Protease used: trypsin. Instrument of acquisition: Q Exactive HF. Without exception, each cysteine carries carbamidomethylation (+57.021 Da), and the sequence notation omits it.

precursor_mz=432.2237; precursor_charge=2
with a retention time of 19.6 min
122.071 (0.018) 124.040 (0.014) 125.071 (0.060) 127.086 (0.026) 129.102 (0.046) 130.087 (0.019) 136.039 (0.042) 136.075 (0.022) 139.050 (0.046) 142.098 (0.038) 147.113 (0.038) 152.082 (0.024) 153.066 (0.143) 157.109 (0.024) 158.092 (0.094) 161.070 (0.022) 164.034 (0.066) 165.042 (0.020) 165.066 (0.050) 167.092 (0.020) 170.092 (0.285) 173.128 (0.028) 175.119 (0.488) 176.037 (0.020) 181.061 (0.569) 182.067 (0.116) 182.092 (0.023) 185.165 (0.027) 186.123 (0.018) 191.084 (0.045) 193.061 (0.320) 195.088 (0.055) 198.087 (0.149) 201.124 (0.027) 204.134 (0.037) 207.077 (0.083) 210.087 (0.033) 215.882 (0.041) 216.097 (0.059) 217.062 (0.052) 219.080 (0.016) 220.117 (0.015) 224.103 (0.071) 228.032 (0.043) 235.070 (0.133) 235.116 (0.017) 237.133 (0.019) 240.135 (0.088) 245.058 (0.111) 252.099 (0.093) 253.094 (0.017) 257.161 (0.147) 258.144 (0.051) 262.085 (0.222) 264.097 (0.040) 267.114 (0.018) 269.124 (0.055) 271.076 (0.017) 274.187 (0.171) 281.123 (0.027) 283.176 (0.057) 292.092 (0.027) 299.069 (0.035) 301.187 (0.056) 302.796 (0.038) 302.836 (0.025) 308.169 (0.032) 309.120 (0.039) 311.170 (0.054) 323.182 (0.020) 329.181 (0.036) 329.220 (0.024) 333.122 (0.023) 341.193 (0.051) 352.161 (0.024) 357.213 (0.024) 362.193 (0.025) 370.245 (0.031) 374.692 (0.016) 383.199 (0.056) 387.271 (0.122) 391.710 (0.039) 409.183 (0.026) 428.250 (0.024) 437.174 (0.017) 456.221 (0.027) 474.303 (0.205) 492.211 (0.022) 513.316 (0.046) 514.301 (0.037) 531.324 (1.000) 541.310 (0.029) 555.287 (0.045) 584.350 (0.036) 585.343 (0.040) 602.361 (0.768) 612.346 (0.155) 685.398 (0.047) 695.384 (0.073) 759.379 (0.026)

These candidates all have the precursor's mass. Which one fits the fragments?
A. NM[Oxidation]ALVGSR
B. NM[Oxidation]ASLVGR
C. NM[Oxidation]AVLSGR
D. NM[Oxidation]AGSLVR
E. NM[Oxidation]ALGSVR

Which one? D, NM[Oxidation]AGSLVR. Ion matches (b and y): 5 for A, 5 for B, 5 for C, 8 for D and 6 for E.

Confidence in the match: 99%
Peak assignments:
531.324  y5
602.361  y6
175.119  y1
262.085  b2
474.303  y4
274.187  y2
198.087  b2-64
257.161  y2-17
387.271  y3
245.058  b2-17
158.092  y1-17
240.135  int. GSL-18
216.097  int. AGS
269.124  b3-64
258.144  int. GSL
685.398  y7-64
513.316  y5-18
191.084  int. M[Oxidation]A-28
514.301  y5-17
584.350  y6-18
329.181  int. AGSL
370.245  y3-17
173.128  int. SL-28
201.124  int. SL
157.109  y1-18
357.213  int. GSLV
333.122  b3
219.080  int. M[Oxidation]A